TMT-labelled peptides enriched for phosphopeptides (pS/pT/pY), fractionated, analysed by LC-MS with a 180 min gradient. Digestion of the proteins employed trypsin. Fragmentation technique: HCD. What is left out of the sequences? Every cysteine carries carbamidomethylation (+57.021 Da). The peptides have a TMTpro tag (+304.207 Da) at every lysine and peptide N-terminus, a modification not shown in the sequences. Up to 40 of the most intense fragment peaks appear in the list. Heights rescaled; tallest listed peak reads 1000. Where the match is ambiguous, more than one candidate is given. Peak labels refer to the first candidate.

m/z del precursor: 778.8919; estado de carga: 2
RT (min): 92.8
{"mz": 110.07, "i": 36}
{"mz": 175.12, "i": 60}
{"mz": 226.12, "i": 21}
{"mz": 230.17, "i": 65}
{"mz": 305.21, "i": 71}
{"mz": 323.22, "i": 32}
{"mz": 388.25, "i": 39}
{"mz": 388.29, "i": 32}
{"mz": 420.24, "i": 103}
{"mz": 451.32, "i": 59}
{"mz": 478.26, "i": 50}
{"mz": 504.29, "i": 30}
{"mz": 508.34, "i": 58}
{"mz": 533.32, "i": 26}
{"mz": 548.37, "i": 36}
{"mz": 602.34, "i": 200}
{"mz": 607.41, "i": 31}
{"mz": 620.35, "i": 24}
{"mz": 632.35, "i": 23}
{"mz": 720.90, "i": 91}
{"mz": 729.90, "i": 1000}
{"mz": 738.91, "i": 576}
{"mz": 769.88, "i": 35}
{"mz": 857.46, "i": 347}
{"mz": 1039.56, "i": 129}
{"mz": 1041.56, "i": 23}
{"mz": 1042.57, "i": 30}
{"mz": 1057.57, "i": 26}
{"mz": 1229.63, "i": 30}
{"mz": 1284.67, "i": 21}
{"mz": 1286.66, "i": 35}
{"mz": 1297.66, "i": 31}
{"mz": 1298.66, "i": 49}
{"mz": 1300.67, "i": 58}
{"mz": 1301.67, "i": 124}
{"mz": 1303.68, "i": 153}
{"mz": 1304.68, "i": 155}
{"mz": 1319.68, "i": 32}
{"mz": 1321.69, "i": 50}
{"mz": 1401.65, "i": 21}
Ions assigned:
- precursor-H3PO4++, 729.90
- y7, 857.46
- b3-H3PO4, 602.34
- y9-H3PO4, 1039.56
- b1, 420.24
- cleaved tag, 305.21
- y1, 175.12
- precursor-H2O++, 769.88
- y4, 504.29
- b2, 533.32
- y5, 632.35
- PQ internal, 226.12
Possible peptides:
1. DLS[+79.9663]PQQMVVR (0.99)
Theoretical neutral mass: 1555.7754 Da | Precursor error: -4.0 ppm | Matched intensity: 51% | Backbone bonds with an ion: 6 of 9 | Stretches of unproven order: P4-Q5, M7-V9